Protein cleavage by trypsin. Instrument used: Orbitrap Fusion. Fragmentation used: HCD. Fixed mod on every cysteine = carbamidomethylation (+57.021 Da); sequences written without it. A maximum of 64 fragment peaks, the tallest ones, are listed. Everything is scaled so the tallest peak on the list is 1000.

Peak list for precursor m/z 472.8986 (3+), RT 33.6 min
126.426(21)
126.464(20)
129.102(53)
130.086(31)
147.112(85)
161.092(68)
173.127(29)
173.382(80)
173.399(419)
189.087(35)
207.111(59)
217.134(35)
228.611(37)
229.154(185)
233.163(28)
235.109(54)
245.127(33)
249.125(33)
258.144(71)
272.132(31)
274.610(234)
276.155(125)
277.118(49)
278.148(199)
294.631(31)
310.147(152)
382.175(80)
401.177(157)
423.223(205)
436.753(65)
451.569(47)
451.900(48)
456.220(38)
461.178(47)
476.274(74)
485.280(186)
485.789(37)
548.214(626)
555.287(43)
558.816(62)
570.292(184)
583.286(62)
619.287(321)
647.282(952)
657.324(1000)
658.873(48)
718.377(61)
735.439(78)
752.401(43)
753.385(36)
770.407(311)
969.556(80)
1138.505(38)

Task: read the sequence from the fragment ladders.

The precursor ion at m/z 472.8986 carries charge 3+, so its neutral mass is 1415.674 Da.

y ladder as read from the C-terminus, with water plus a proton (19.018) as the base:
y1 147.112: +128.094 = K
y2 276.155: +129.043 = E
y3 423.223: +147.068 = F
y4 570.292: +147.069 = F
y5 657.324: +87.032 = S
y6 770.407: +113.083 = L/I
Step from the last y ion to MH+: 646.27 = a gap, left open

The b ions, taken from the N-terminus, build up from a proton (1.007):
b2 272.132: +271.125 = maybe D + R; order not shown
b3 401.177: +129.045 = E
b4 548.214: +147.037 = M(+15.99)
b5 647.282: +99.068 = V

Result: [271.125 Da]EM[Oxidation]VLSFFEK, incomplete where a mass is shown. L = Leu or Ile.

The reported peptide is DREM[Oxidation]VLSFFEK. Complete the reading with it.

271.125 Da is DR, whose residues add up to 271.128.
Peptide mass: 1415.676 Da (calculated).

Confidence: 99%
Explained peaks: 147.112 (y1), 276.155 (y2), 423.223 (y3), 570.292 (y4), 657.324 (y5), 770.407 (y6), 272.132 (b2), 401.177 (b3), 548.214 (b4), 274.610 (b4^2+), 647.282 (b5), 129.102 (y1-18), 130.086 (y1-17), 258.144 (y2-18), 752.401 (y6-18), 753.385 (y6-17), 583.286 (b5-64), 619.287 (a5), 451.569 (p-64^3+), 207.111 (int. SF-28), 235.109 (int. SF), 249.125 (int. FE-28), 277.118 (int. FE), 382.175 (int. SFF), 451.900 (p-64^3+ 13C)